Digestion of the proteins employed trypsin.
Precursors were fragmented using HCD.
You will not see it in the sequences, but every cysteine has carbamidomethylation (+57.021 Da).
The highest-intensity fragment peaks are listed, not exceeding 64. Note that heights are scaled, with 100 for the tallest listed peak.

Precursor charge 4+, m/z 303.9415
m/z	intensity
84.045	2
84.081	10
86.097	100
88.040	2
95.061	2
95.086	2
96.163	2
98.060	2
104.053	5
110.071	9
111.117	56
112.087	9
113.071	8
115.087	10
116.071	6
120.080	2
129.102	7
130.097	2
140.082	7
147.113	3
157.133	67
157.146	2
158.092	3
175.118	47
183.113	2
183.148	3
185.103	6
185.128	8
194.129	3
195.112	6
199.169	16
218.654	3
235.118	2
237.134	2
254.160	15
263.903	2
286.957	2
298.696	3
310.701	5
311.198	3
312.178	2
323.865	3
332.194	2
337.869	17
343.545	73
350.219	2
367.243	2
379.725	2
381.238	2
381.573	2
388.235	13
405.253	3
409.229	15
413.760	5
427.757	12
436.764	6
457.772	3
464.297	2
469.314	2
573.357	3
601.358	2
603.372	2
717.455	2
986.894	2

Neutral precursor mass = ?
With 1.00728 as the proton mass, (m/z − 1.00728) × 4 = 1211.737 Da.

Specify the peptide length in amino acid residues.
The peptide has 10 residues.

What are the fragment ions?
86.097 immonium L/I; 343.545 y8^3+; 157.133 a2; 175.118 y1; 254.160 int PR; 409.229 y3; 388.235 y6^2+; 112.087 immonium R-NH3; 110.071 immonium H; 185.128 b2; 158.092 y1-NH3; 457.772 y7-NH3^2+; 312.178 y2; 379.725 y6-NH3^2+; 367.243 int LPR; 381.573 y9^3+ isotope; 601.358 int PIRPH; 464.297 int LPRP; 381.238 y9^3+; 717.455 int PRPIRP; 235.118 int PH

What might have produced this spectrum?
ALPRPIRPHR 0.99